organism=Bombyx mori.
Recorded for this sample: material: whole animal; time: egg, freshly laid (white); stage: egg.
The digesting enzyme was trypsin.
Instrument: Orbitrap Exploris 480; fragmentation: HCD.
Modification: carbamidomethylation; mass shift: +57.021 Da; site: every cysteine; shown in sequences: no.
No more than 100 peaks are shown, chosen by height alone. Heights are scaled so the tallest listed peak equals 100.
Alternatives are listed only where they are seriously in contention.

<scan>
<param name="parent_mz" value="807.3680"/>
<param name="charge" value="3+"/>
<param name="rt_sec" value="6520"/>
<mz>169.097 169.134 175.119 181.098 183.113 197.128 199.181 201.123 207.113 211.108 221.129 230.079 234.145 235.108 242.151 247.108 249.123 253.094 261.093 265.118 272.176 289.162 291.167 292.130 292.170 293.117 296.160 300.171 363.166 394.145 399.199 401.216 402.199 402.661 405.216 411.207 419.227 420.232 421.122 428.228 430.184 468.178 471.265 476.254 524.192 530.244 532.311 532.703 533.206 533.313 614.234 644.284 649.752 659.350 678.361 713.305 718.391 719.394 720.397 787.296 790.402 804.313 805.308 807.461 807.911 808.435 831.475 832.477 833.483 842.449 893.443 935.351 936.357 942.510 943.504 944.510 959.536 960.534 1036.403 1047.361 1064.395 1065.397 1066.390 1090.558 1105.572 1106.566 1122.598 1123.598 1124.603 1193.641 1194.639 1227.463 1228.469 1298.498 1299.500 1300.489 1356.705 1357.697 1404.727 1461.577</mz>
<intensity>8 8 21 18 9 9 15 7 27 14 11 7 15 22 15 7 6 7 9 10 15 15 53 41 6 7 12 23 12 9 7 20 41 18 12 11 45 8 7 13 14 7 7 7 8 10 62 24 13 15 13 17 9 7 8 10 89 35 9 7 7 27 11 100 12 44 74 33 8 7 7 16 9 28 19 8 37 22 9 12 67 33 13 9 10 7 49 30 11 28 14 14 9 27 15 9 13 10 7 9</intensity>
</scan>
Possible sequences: no confident match